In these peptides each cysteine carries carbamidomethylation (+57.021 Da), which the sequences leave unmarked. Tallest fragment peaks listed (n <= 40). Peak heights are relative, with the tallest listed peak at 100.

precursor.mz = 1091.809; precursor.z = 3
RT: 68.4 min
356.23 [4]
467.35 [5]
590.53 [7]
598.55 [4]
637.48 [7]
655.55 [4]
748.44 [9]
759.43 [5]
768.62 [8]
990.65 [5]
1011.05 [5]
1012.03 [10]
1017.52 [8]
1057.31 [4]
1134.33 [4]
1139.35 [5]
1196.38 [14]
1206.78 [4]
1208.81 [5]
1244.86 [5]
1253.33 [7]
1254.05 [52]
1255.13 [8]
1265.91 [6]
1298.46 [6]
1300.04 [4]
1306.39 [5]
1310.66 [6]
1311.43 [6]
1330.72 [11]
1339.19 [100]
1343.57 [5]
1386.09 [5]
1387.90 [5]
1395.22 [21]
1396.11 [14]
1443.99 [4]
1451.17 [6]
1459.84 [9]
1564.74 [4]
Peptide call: ELLELGIDNEDSEHENDDDTNQSATLNDK
Est. probability: 0.90
Theoretical neutral mass: 3272.4077 Da | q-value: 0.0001 | Source protein: E3 ubiquitin-protein ligase UBR5 (UBR5, O95071)
Fragment ions: 1395.22: y25++, 1196.38: y21++, 1459.84: y26++, 748.44: y7, 768.62: b7, 637.48: b6-H2O, 590.53: y5, 990.65: y9, 1139.35: y20++, 467.35: b4-H2O, 655.55: b6, 598.55: b5, 1206.78: y11, 356.23: b3

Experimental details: The biological material was derived from Homo sapiens. Recorded for this sample: strain: 38HK (HPV38 E6/E7-transformed keratinocytes); material: nuclear protein extract; extract: tandem affinity purification (IgG then calmodulin). Digestion was done with trypsin. How were the spectra acquired? On LTQ Orbitrap Elite, using CID. Fragment masses are of low resolution, good to about 0.5 m/z.